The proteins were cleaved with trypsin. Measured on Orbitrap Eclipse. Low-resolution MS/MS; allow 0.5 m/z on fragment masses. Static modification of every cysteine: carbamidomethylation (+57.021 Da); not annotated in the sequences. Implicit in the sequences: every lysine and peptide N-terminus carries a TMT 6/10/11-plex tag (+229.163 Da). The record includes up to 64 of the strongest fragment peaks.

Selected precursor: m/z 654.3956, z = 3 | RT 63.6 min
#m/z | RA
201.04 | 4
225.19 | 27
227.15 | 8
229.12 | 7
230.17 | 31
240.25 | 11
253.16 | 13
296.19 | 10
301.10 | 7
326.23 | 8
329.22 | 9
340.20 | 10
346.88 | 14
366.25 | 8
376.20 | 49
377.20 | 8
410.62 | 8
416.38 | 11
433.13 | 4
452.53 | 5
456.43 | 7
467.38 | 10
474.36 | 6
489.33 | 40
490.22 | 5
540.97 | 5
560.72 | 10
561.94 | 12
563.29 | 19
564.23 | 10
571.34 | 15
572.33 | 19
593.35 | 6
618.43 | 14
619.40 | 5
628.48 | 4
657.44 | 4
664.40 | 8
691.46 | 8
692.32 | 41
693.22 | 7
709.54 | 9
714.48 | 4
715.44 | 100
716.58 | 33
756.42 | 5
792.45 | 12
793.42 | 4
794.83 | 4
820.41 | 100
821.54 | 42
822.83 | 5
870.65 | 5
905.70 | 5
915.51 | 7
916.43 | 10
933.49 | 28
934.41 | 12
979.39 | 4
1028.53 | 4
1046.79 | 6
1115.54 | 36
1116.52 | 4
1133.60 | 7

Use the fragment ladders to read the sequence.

The precursor sits at m/z 654.3956 with charge 3+, so the neutral mass is 1960.165 Da.

y ions, from the C-terminus, starting at water plus a proton (19.018):
y1 376.20: +357.18 = K(+229.16)
y2 489.33: +113.13 = L/I
y3 618.43: +129.10 = E
y4 715.44: +97.01 = P
End of the y ladder to MH+: 1245.73 = a gap (residues unknown)

b ions read from the N-terminal end; the starting point is a proton (1.007):
b1 329.22: +328.21 = V with the terminal +229.16
b2 416.38: +87.16 = S
b3 563.29: +146.91 = F
b4 692.32: +129.03 = E
b5 820.41: +128.09 = Q
b6 933.49: +113.08 = L/I
b8 1133.60: +200.11 = a gap that fits A + E, or L/I + S, or T + V (order open)

Joining the ladders at b 1133.60 and y 715.44: 113.14 = L/I

Reading, N- to C-terminus: VSFEQL[gap 200.11]LPELK (unresolved stretches are given as masses). Any L could be I.

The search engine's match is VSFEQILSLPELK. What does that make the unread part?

The gap of 200.11 is LS, calculated 200.116.
Its calculated mass is 1960.165 Da, and the precursor gives 1960.165.

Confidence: 99%
Fragment matches: y1 at 376.20, y2 at 489.33, y3 at 618.43, y4 at 715.44, y8 2+ at 571.34, b1 at 329.22, b2 at 416.38, b3 at 563.29, b4 at 692.32, b4 2+ at 346.88, b5 at 820.41, b6 at 933.49, b6 2+ at 467.38, b8 at 1133.60, b6-NH3 at 916.43, a4 at 664.40, a5 at 792.45, y1 isotope at 377.20, y2 isotope at 490.22, y3 isotope at 619.40, b4 isotope at 693.22, y4 isotope at 716.58, b5 isotope at 821.54, b6 isotope at 934.41